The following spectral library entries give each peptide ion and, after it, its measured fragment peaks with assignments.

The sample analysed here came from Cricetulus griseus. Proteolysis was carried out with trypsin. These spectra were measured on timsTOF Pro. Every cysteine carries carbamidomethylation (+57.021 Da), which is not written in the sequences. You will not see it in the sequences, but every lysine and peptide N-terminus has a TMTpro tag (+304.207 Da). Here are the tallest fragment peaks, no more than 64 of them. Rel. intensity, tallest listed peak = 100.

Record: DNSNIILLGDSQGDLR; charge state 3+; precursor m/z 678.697
[110.072, 10];[136.078, 31];[140.085, 7];[169.064, 10];
[175.120, 12] [y1+];[198.108, 5];[201.099, 4];[207.102, 9];
[225.144, 5];[237.117, 6];[251.250, 92];[255.250, 98];
[259.264, 100];[261.268, 81];[265.284, 100];[274.113, 6];
[277.144, 8];[281.177, 10];[288.203, 4] [y2+];[291.156, 7];
[305.215, 5] [intact tag];[306.664, 4];[309.156, 6];[317.167, 6];
[345.190, 11];[361.187, 5];[421.198, 5];[433.152, 4];
[435.265, 4];[451.317, 25];[464.726, 6];[490.740, 4];
[523.262, 4];[526.779, 4];[552.373, 5];[562.311, 5];
[564.398, 16];[612.330, 34];[621.317, 11] [b3+];[663.396, 6];
[663.477, 13];[675.345, 9] [y6+];[735.357, 51] [b4+];[743.396, 34];
[780.394, 7];[792.518, 13];[819.442, 6];[837.457, 4];
[847.385, 16] [y8+];[848.433, 30] [b5+];[871.418, 5];[921.570, 6];
[923.466, 4];[940.460, 4];[960.488, 11] [y9+];[977.662, 4];
[997.514, 6];[1015.484, 10];[1065.582, 4];[1067.546, 6];
[1073.564, 16] [y10+];[1147.695, 4];[1154.608, 4];[1332.546, 4]
Estimated probability: 0.99